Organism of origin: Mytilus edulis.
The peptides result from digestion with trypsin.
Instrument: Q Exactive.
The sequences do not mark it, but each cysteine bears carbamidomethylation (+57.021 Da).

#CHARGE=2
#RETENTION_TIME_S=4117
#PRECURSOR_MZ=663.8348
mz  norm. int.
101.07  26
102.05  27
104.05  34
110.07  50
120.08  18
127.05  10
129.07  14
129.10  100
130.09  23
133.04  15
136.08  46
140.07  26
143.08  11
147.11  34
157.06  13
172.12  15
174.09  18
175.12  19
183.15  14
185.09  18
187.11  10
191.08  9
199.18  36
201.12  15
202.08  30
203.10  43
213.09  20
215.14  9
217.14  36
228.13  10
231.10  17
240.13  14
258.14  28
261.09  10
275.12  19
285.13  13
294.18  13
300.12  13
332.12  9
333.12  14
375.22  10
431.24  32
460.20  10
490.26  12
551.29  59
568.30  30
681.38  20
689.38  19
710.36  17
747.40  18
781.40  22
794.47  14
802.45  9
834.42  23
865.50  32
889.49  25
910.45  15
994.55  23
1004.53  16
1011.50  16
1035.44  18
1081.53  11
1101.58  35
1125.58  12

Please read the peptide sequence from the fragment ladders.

In neutral form, the 2+ precursor at m/z 663.8348 has a mass of 1325.655 Da.

y series, read from the C-terminus, starting from water plus a proton (19.018):
y1 147.11: +128.09 = K
y2 294.18: +147.07 = F
y3 431.24: +137.06 = H
y4 568.30: +137.06 = H
y5 681.38: +113.08 = L/I
y6 794.47: +113.09 = L/I
y7 865.50: +71.03 = A
y8 994.55: +129.05 = E
y9 1125.58: +131.03 = M
End of the y ladder to MH+: 201.08 = a gap that may be N + S (this step gives no order)

b series | from N-terminus | start H+ (1.007):
b2 202.08: +201.07 = a gap that may be N + S (this step gives no order)
b3 333.12: +131.04 = M

From these steps alone: <201.07>MEALLHHFK. Mass does not tell L from I, so L stands for either.

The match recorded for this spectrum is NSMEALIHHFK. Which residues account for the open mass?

- NS: calculated 201.075, observed 201.07
Peptide mass: 1325.655 Da (calculated).

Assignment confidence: 0.99
Ions assigned:
129.10	y1-H2O
110.07	imm H
147.11	y1
104.05	imm M
865.50	y7
431.24	y3
202.08	b2
568.30	y4
102.05	imm E
994.55	y8
130.09	y1-NH3
681.38	y5
174.09	a2
120.08	imm F
333.12	b3
794.47	y6
294.18	y2
1125.58	y9
332.12	internal MEA